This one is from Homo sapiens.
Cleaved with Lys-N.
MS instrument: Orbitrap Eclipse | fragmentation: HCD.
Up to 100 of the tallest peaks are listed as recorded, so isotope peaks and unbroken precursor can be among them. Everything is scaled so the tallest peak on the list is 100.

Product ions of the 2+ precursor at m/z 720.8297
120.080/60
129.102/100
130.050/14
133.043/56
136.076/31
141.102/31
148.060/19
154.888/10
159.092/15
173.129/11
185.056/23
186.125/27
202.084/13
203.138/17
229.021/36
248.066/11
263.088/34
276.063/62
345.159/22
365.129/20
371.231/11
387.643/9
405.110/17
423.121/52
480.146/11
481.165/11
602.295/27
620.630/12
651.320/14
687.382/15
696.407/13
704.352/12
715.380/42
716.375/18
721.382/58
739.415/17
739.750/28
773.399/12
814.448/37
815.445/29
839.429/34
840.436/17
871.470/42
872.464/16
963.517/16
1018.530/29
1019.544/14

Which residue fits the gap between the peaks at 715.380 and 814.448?
The residue matching the gap of 99.068 is valine (V), residue mass 99.068.

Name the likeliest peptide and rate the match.
KEIC(cam)ALVGFC(cam)DE - 0.99

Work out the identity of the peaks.
| m/z | ion |
|---|---|
| 120.08 | immonium F |
| 133.04 | immonium C(cam) |
| 423.12 | y3 |
| 715.38 | b6 |
| 871.47 | b8 |
| 814.45 | b7 |
| 263.09 | y2 |
| 815.45 | b7 iso1 |
| 1018.53 | b9 |
| 602.30 | b5 |
| 345.16 | IC(cam)A internal |
| 365.13 | GFC(cam) internal |
| 148.06 | y1 |
| 405.11 | y3-H2O |
| 687.38 | a6 |
| 130.05 | y1-H2O |
| 371.23 | b3 |

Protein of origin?
Prosaposin (PSAP, P07602), residues 262 to 273.

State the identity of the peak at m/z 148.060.
The ion at m/z 148.060 is y1, corresponding to the last residue (E), charge 1+.